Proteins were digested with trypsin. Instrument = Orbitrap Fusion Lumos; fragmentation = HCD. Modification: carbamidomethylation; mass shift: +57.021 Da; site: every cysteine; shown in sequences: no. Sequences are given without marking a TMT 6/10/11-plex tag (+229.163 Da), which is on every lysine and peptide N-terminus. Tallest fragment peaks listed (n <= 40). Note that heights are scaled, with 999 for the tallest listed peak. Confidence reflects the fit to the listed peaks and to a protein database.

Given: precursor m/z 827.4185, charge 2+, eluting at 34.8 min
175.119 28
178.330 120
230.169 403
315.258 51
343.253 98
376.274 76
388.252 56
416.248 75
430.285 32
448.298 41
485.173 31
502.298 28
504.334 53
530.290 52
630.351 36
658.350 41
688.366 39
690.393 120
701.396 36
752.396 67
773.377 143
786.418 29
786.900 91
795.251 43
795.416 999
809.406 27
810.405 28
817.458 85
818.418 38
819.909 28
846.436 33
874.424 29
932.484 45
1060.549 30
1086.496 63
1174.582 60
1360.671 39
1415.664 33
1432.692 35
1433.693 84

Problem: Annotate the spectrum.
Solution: y1 +K 376.274 | y2 +Q 504.334 | b1 +W 416.248 | b2 +N 530.290 | b3 +Q 658.350 | b4 +D 773.377 | b5 +T 874.424 | y5-CH4SO 817.458 | y6-CH4SO 932.484 | y7-CH4SO 1060.549 | y8-CH4SO 1174.582 | b7-CH4SO 1086.496 | a1 388.252 | a2 502.298 | a3 630.351 | precursor-CH4SO²⁺ 795.416 | precursor-H2O²⁺ 818.418 | whole tag 230.169

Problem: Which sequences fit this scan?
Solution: WNQDTM(ox)EQK - firm, 99%

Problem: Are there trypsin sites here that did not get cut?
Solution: None.

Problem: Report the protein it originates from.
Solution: Splicing factor 1 (SF1, Q15637), residues 22 to 30.

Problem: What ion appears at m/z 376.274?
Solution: The peak at m/z 376.274 is assigned to y1, which represents the last residue (K), charge 1+.